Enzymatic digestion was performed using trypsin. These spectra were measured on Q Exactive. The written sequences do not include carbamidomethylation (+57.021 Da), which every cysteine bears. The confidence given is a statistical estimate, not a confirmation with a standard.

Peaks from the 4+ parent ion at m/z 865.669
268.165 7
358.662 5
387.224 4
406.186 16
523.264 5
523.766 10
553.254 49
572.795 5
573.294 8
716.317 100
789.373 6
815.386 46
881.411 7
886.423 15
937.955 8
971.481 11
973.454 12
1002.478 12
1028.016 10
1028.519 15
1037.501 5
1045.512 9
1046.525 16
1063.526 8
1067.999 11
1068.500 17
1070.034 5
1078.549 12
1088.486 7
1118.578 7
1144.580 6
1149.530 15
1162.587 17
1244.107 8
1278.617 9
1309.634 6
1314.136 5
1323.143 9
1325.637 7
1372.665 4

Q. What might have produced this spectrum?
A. ATLTADKSSSTVYMELSRLTSEDSAVYFCAR
Confidence in the match: 0.99

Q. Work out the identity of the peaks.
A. b3-18 = 268.165 | y5(2+) = 358.662 | b4 = 387.224 | y3 = 406.186 | b11-18(2+) = 523.264 | y4 = 553.254 | b12-18(2+) = 572.795 | y5 = 716.317 | y6 = 815.386 | y15(2+) = 881.411 | y7 = 886.423 | y16(2+) = 937.955 | b18(2+) = 971.481 | y8 = 973.454 | y17(2+) = 1002.478 | b19(2+) = 1028.016 | b19(2+) iso1 = 1028.519 | b11-18 = 1045.512 | b11 = 1063.526 | y18(2+) = 1067.999 | y18(2+) iso1 = 1068.500 | b20-17(2+) = 1070.034 | b20(2+) = 1078.549 | y9 = 1088.486 | b12-18 = 1144.580 | y19(2+) = 1149.530 | b12 = 1162.587 | b23(2+) = 1244.107 | b24-18(2+) = 1278.617 | b25-18(2+) = 1314.136 | b25(2+) = 1323.143 | b26(2+) = 1372.665

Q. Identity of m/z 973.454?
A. The ion y8 accounts for m/z 973.454: the last 8 residues (SAVYFCAR), charge 1+.

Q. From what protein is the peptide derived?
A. Immunoglobulin heavy variable 1-62-2 (Ighv1-62-2, A0A0A6YXZ4, Mus musculus), residues 87 to 117; it is shared, with other genes numbering 4.